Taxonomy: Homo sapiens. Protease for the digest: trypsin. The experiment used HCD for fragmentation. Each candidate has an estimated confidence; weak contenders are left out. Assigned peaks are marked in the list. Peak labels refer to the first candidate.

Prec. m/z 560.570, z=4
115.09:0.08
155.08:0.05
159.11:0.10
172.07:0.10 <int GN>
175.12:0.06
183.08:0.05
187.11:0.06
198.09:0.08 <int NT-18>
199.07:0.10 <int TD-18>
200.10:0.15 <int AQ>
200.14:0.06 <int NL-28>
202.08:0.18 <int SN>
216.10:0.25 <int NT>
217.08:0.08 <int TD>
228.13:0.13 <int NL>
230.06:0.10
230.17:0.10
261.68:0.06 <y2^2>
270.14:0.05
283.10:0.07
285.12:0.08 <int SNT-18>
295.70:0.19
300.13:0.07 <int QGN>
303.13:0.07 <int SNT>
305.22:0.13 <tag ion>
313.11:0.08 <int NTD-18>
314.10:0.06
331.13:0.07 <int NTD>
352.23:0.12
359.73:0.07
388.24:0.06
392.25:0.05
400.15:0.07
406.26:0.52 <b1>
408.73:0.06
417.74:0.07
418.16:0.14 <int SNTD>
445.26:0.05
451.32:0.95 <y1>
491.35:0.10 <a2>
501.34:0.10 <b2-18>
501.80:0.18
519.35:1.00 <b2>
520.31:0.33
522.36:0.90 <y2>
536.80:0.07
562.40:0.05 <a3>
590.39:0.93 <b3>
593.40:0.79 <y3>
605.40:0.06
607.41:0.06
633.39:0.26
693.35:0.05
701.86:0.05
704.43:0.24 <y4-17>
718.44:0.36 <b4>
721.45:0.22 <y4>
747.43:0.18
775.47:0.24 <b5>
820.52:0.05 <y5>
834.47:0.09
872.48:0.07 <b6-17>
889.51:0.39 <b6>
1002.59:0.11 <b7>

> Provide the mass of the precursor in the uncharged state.
2238.251 Da [(m/z − 1.00728) × 4].

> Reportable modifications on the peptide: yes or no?
Yes, the peptide bears a TMTpro tag on the N-terminus and a TMTpro tag on K16.

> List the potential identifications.
[TMTpro]-TIAQGNLSNTDVQAAK[TMTpro]
Probability: 99%

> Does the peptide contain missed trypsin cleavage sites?
No site was missed.

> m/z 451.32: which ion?
The signal at m/z 451.32 corresponds to y1, namely the last residue (K), charge 1+.

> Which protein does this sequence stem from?
Cytochrome b-c1 complex subunit 2, mitochondrial (UQCRC2, P22695), residues 360 to 375.